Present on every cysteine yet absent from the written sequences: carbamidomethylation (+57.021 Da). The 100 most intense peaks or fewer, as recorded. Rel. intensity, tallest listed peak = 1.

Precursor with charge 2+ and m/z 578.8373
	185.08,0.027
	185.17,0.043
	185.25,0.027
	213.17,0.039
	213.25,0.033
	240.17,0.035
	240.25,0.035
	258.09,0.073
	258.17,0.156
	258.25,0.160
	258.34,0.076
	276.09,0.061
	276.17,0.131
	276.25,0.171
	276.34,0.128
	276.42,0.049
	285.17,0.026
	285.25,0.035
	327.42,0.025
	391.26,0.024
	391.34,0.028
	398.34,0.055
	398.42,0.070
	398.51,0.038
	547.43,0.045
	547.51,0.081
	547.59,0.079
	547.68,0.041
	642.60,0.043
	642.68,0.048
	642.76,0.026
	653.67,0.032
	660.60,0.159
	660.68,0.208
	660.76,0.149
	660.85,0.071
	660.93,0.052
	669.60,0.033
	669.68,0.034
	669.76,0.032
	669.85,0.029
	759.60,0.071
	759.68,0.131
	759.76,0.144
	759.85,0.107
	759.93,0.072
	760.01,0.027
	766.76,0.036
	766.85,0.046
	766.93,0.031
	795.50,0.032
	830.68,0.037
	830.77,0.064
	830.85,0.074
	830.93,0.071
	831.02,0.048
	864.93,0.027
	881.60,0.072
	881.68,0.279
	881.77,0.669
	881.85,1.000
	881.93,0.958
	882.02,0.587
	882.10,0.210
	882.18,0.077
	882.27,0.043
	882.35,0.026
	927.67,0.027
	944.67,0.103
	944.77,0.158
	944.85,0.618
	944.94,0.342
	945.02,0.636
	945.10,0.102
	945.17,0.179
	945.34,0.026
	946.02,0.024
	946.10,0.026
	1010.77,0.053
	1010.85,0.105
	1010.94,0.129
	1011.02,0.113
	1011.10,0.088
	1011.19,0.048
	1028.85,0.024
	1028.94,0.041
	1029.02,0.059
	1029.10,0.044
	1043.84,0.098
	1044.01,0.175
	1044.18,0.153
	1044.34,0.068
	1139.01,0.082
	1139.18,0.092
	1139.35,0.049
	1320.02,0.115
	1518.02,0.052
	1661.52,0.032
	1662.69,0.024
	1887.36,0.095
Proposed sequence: IVNAVLRDEK
Confidence in the match: probable, 90%
PTMs: none
Monoisotopic mass: 1155.6612 Da
Precursor neutral mass: 1155.660 Da
Stretches of unproven order: none
Explained peaks: y2 at 276.25 | b3 at 327.42 | y3 at 391.34 | b4 at 398.42 | y4 at 547.51 | y5-18 at 642.68 | y5 at 660.68 | y6 at 759.76 | b7 at 766.85 | y7 at 830.85 | b8-17 at 864.93 | b8 at 881.85 | y8 at 944.85 | b9 at 1010.94 | y9 at 1044.01

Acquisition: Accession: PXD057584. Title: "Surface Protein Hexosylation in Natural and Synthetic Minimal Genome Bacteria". Organisms in this study: Mycoplasmoides genitalium G37 and Mycoplasma mycoides subsp. capri str. GM12. Conditions of this sample: strain: JCVI-Syn3A; material: membrane-enriched cell fraction; genotype: synthetic minimal genome; medium: SP4 medium with 3 mg/mL maltose; time: stationary phase; extract: trypsin/Lys-C digest, C18 cleanup. Enzymatic digestion was performed using trypsin. Instrument of acquisition: LTQ Orbitrap Velos Pro. Low-resolution MS/MS; allow 0.5 m/z on fragment masses.